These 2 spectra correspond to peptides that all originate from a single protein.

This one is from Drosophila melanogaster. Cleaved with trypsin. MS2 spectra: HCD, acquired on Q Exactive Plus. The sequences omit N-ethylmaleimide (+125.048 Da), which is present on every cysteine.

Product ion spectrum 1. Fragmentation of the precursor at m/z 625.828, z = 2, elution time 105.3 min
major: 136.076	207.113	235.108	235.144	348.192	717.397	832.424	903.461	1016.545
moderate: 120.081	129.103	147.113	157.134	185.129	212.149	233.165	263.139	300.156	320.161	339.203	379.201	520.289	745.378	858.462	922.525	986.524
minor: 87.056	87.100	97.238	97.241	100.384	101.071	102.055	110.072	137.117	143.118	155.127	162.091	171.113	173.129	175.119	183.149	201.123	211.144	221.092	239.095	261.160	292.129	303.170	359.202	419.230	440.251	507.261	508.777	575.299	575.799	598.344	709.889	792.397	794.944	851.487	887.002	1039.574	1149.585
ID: SFIADPLQTMK
P(correct): 0.99
Close rivals: none in contention
Fragment ions: y(1) at 147.113, y(3) at 379.201, y(4) at 507.261, y(6) at 717.397, y(6)^2 at 359.202, y(7) at 832.424, y(8) at 903.461, y(9) at 1016.545, y(9)^2 at 508.777, b(2) at 235.108, b(3) at 348.192, b(4) at 419.230, y(1)-H2O at 129.103, a(2) at 207.113, int IA-CO at 157.134, int PL-CO at 183.149, int IA at 185.129, int PL at 211.144, int FI-CO at 233.165, int FI at 261.160, int IAD at 300.156, int PLQ at 339.203, int PLQT at 440.251, imm Q at 101.071, imm F at 120.081

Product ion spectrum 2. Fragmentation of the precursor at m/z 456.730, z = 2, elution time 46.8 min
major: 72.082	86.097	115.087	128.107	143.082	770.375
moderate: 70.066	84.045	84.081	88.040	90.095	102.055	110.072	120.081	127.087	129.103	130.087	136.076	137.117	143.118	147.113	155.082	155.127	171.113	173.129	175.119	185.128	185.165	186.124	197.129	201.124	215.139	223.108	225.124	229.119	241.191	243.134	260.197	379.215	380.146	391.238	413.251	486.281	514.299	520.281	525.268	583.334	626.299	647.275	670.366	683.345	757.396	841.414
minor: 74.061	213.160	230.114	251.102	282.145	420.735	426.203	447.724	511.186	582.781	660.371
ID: AASYEMLK
P(correct): 0.99
Close rivals: none in contention
Fragment ions: y(1) at 147.113, y(2) at 260.197, y(3) at 391.238, y(4) at 520.281, y(5) at 683.345, y(6) at 770.375, y(7) at 841.414, b(2) at 143.082, b(3) at 230.114, y(1)-H2O at 129.103, y(1)-NH3 at 130.087, a(2) at 115.087, prec-H2O^2 at 447.724, int SY-CO at 223.108, int SY at 251.102, int SYE at 380.146, int SYEM at 511.186, imm E-H2O at 84.045, imm K-NH3 at 84.081, imm L/I at 86.097, imm E at 102.055, imm Y at 136.076

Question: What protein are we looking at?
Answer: RE66761p (Tom70, Q8MT29).

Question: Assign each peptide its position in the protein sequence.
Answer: AASYEMLK (136-143), SFIADPLQTMK (239-249).

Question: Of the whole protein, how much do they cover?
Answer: Coverage 3% (19/589 residues).